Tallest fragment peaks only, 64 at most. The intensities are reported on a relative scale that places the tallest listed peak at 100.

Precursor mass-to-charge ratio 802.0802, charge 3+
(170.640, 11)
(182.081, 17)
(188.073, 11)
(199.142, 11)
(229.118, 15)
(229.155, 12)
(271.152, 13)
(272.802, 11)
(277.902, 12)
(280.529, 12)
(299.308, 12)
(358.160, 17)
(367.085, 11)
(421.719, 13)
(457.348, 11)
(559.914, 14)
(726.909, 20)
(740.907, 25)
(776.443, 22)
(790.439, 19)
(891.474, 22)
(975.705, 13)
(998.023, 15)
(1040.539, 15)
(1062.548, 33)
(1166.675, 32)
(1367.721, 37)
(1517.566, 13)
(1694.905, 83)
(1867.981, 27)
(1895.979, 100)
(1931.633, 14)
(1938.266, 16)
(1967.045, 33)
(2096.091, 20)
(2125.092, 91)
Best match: NRPTSVRIPQW[Dioxidation]IVDSNVEVY (confidence 75%)
Observed mass: 2403.219 Da
Identified fragments: b(16) 1895.979, b(14) 1694.905, b(11) 1367.721, b(18)++ 1062.548, a(16) 1867.981, b(12)++ 740.907, b(15)++ 891.474, b(13)++ 790.439, y(1) 182.081, int. VE 229.118, b(17)++ 998.023, b(2) 271.152

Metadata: Species: Caenorhabditis elegans. Experimental condition: strain: syp-4::ha(ie29); gfp::cosa-1(meIs8); genotype: HA-tagged SYP-4, GFP-tagged COSA-1; material: meiotic nuclei from germline; time: young adult (48 hours after L1); medium: peptone-enriched nematode growth medium with E. coli OP50; treatment: bait: anti-HA antibody (SYP-4::HA); extract: anti-HA immunoprecipitation, in-gel digestion. The proteins were cleaved with chymotrypsin.